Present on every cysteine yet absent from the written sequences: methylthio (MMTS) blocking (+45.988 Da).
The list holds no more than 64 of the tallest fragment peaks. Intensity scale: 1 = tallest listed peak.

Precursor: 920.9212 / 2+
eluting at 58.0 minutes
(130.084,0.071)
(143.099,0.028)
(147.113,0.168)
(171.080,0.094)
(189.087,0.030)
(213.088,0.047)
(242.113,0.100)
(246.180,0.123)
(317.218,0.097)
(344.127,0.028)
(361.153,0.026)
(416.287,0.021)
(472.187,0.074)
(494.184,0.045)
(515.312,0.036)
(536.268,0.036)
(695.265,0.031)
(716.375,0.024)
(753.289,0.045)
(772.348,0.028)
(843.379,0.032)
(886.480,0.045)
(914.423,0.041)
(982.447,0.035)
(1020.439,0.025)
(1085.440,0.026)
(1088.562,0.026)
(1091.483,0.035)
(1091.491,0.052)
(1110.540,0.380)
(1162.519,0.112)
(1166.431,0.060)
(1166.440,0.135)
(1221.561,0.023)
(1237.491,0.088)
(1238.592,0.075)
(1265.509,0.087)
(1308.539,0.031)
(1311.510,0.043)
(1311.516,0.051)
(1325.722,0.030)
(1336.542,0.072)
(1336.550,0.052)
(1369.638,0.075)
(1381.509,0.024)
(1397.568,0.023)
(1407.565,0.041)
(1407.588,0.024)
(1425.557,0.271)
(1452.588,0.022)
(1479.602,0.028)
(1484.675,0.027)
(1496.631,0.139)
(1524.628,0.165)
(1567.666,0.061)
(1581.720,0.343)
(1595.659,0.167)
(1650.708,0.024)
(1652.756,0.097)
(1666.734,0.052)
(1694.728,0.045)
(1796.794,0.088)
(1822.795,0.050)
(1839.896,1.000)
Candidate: STAPDMQPVAAACNVAVK plus a sodium ion in place of a proton (+21.982 Da), site not determined, very likely
From protein: Vitellogenin (EOD39_12989, A0A662YPP2); Location: 593-610
Peak assignments: y1-NH3 at 130.08; y1 at 147.11; b2 at 189.09; b3-H2O at 242.11; y2 at 246.18; y3 at 317.22; y4 at 416.29; b5 at 494.18; y11-NH3^2+ at 536.27; b7 at 753.29; b10 at 1020.44; y11 at 1088.56; b11 at 1091.48; b12 at 1162.52; b13 at 1311.52; a14 at 1397.57; b14 at 1425.56; y14 at 1484.68; a15 at 1496.63; b15 at 1524.63; a16 at 1567.67; y15 at 1581.72; b16 at 1595.66; y16 at 1652.76; a17 at 1666.73; b17 at 1694.73

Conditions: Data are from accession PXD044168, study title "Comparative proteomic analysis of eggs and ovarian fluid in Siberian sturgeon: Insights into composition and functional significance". This one is from Acipenser baerii. The peptides come from proteins digested with trypsin. Data were collected on Orbitrap Exploris 480.